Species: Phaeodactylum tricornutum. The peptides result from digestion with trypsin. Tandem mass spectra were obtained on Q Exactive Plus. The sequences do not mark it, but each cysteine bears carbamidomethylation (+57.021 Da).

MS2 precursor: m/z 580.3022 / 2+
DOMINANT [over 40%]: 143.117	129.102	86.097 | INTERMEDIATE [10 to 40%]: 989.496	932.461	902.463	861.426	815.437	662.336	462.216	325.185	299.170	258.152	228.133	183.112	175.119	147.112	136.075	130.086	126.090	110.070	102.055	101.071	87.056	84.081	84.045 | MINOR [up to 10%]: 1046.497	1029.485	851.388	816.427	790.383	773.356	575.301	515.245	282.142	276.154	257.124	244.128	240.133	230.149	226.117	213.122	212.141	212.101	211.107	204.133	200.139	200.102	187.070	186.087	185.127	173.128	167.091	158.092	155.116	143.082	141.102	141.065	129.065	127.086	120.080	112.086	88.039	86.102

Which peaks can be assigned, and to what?
147.112 = y1, 276.154 = y2, 462.216 = y4, 575.301 = y5, 662.336 = y6, 790.383 = y7, 861.426 = y8, 932.461 = y9, 1046.497 = y10, 228.133 = b2, 299.170 = b3, 129.102 = y1-18, 130.086 = y1-17, 773.356 = y7-17, 1029.485 = y10-17, 515.245 = y10-17^2, 211.107 = b2-17, 282.142 = b3-17, 200.139 = a2, 143.082 = int(AA), 158.092 = int(NA-28), 186.087 = int(NA), 187.070 = int(GE), 200.102 = int(AQ), 257.124 = int(NAA), 84.045 = imm(E-18), 84.081 = imm(K-17), 86.097 = imm(L/I), 87.056 = imm(N), 101.071 = imm(Q), 102.055 = imm(E)

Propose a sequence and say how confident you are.
INAAQSLGEEK
ID confidence: firm
Next best: none close

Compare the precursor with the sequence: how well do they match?
Theoretical m/z = 580.3013, thus error = +1.5 ppm.

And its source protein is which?
Mitochondrial phosphate carrier protein (PTTT1_LOCUS47326, A0A8J9SF90), residues 48 to 58.